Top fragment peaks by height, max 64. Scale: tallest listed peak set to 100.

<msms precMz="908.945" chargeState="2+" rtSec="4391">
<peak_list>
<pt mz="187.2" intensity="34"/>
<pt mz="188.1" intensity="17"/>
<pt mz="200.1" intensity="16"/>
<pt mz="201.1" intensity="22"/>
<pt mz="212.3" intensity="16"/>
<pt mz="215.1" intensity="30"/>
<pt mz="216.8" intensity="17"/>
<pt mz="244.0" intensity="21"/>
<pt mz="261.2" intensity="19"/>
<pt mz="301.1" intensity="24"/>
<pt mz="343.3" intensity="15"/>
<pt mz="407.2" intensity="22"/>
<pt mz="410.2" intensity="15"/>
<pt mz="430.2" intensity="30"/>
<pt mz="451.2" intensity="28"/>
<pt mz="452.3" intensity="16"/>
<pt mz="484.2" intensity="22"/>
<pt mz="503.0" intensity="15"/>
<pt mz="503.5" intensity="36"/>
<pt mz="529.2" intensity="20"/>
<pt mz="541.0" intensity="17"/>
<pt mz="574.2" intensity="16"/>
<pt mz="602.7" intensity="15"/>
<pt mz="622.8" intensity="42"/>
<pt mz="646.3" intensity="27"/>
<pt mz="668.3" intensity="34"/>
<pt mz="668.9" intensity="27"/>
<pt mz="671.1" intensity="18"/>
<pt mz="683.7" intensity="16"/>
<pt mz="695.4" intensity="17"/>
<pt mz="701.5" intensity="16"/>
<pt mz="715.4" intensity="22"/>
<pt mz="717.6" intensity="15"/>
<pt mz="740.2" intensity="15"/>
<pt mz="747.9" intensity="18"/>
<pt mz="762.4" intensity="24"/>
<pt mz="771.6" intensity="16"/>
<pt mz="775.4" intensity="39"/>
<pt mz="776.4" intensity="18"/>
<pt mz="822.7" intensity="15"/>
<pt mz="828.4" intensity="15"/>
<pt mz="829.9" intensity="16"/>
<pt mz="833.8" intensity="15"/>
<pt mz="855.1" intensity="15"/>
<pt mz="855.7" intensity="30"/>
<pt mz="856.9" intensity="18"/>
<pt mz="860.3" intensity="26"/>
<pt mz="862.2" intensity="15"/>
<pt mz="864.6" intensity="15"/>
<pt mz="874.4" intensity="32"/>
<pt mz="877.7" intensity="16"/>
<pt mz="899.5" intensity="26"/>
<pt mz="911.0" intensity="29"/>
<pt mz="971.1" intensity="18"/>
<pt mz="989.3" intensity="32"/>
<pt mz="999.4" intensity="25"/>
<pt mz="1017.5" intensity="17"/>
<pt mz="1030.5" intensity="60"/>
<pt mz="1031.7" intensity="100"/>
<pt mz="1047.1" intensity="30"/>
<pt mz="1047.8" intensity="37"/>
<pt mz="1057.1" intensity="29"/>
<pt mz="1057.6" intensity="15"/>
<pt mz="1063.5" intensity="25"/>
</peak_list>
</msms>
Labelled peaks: 261.2 (y2), 503.5 (y4), 715.4 (y6), 828.4 (y7), 1030.5 (y9), 301.1 (b3), 430.2 (b4), 529.2 (b5), 874.4 (b8), 989.3 (b9)
Peptide matches: {"DGQEVEESDIIVLENK": 0.99}
Chemical formula: C76H125N19O32
Calculated mass: 1815.8738 Da
Backbone bonds with an ion: 9 of 15
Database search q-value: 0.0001
Species: Mus musculus
Order taken from the database: D1-Q3, I11-V12, L13-E14, N15-K16

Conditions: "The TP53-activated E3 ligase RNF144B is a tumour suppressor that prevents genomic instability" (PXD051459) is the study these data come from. The specimen is from Mus musculus. Sample conditions: material: oncogene-expressing (E1A, HRas G12V) mouse embryonic fibroblasts; genotype: Rnf144b knockdown (shRNA); medium: DMEM with 10% FBS. Enzyme: trypsin. Instrument and fragmentation method: Orbitrap Eclipse, HCD. Fragment masses are of low resolution, good to about 0.5 m/z.